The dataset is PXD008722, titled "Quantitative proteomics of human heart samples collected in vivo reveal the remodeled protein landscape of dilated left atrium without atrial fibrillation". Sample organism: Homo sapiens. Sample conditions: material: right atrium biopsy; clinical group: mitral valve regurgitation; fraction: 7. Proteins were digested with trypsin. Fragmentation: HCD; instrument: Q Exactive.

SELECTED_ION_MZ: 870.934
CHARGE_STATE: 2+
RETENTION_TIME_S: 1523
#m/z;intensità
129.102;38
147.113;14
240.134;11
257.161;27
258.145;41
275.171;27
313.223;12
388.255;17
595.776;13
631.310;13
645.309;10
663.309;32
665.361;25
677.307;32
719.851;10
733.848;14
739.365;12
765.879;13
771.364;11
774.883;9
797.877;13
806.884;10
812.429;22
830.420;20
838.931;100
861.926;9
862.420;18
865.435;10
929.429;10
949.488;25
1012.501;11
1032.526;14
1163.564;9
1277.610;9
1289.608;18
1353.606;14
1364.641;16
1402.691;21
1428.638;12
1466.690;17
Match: KALSNM(+15.99)MHFGGYIQK
How sure: 0.60
Next best: KALSNMM(+15.99)HFGGYIQK (0.35)
Identified fragments (best match):
| m/z | ion |
|---|---|
| 129.102 | y(1)-H2O |
| 147.113 | y(1) |
| 257.161 | y(2)-H2O |
| 258.145 | y(2)-NH3 |
| 275.171 | y(2) |
| 313.223 | b(3) |
| 388.255 | y(3) |
| 595.776 | b(11)++ |
| 665.361 | y(6) |
| 677.307 | b(12)++ |
| 733.848 | b(13)++ |
| 739.365 | y(13)-CH4SO++ |
| 771.364 | y(13)++ |
| 774.883 | y(14)-CH4SO++ |
| 797.877 | b(14)++ |
| 806.884 | y(14)++ |
| 812.429 | y(7) |
| 838.931 | prec-CH4SO++ |
| 861.926 | prec-H2O++ |
| 862.420 | prec-NH3++ |
| 865.435 | b(8)-CH4SO |
| 929.429 | b(8) |
| 949.488 | y(8) |
| 1012.501 | b(9)-CH4SO |
| 1163.564 | y(10)-CH4SO |
| 1277.610 | y(11)-CH4SO |
| 1289.608 | b(12)-CH4SO |
| 1353.606 | b(12) |
| 1364.641 | y(12)-CH4SO |
| 1402.691 | b(13)-CH4SO |
| 1428.638 | y(12) |
| 1466.690 | b(13) |